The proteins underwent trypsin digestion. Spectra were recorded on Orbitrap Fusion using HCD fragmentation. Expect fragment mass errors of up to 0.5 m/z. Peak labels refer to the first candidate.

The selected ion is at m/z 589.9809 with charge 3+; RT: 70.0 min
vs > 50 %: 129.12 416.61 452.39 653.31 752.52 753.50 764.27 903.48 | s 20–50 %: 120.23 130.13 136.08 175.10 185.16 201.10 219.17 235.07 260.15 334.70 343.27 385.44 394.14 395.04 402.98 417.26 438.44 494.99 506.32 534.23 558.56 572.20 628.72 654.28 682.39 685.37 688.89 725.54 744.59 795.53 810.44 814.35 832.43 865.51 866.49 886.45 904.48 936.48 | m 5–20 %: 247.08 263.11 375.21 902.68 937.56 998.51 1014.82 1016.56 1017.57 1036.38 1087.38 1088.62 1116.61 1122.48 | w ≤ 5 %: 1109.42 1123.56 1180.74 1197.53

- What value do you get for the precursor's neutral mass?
  1766.921 Da, calculated as (m/z − 1.00728) × 3.

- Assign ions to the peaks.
  y2+	260.15
y3+	375.21
y4+	506.32
y5+	653.31
y6+	752.52
y7+	865.51
y8+	936.48
y10+	1197.53
y12+++	494.99
b6+	685.37
b6++	343.27
b7+	832.43
b7++	416.61
b8+	903.48
b8++	452.39
b9+	1016.56
b10++	558.56
y1-H2O+	129.12
y10-NH3+	1180.74
b8-NH3+	886.45
b9-H2O+	998.51
imm F	120.23
y5+ M+1	654.28
y6+ M+1	753.50
y7+ M+1	866.49
b8+ M+1	904.48
y8+ M+1	937.56
b9+ M+1	1017.57

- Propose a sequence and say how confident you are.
  - KGTHFNFAIVFMDLK (99%)

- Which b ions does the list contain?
  b6, b7, b8, b9 and b10.

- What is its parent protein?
  Histone deacetylase complex subunit SAP18 (Sap18, O55128), residues 83 to 97 (other genes whose proteins hold it: 1).

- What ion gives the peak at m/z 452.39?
  m/z 452.39 is b8++: the first 8 residues (KGTHFNFA), charge 2+.

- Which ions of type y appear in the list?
  y2, y3, y4, y5, y6, y7, y8, y10 and y12.